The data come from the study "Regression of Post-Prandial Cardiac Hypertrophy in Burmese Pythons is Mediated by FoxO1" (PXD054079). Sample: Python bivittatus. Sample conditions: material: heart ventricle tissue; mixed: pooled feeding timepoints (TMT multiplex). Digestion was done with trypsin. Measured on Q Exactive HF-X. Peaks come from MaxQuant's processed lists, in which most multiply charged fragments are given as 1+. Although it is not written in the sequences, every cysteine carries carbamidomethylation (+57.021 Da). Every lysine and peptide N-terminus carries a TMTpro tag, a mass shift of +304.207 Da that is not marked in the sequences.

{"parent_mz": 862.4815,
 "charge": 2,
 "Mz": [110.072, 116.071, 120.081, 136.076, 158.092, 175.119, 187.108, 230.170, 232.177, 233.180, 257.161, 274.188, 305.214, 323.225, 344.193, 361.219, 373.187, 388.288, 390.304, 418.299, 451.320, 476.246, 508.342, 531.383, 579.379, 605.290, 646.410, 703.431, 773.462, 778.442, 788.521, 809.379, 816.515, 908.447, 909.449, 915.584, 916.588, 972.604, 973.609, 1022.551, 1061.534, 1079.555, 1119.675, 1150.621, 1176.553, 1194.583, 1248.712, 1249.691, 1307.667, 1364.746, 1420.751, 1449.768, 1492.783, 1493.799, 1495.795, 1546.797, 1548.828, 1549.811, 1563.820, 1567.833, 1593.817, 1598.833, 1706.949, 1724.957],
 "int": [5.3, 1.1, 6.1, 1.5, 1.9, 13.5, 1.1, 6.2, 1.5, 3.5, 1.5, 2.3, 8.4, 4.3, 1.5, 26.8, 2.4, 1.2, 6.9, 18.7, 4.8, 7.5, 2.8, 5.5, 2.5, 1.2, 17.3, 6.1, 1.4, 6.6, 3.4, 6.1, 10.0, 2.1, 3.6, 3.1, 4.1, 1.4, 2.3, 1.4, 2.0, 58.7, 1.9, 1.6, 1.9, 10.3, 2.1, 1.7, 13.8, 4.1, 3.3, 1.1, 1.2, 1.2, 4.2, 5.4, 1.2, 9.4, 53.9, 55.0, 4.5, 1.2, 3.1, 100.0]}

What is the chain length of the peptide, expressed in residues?
The peptide is 13 residues long.

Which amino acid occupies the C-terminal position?
Arginine (R)

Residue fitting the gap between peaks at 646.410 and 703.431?
The gap equals 57.021 and corresponds to glycine (G), which has a residue mass of 57.021.

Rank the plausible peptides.
LLDGIVGFEDSVR (0.99)

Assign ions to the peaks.
y1: 175.119
y2: 274.188
y3: 361.219
y4: 476.246
y5: 605.290
y7: 809.379
y8: 908.447
b1: 418.299
b2: 531.383
b3: 646.410
b4: 703.431
b5: 816.515
b6: 915.584
b7: 972.604
b8: 1119.675
b9: 1248.712
y1-17: 158.092
y2-17: 257.161
y3-17: 344.193
y10-17: 1061.534
y11-17: 1176.553
a1: 390.304
a5: 788.521
F immonium: 120.081
whole tag: 305.214

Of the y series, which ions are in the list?
y1, y2, y3, y4, y5, y7 and y8.

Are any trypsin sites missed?
The peptide contains none.

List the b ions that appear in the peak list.
b1, b2, b3, b4, b5, b6, b7, b8 and b9.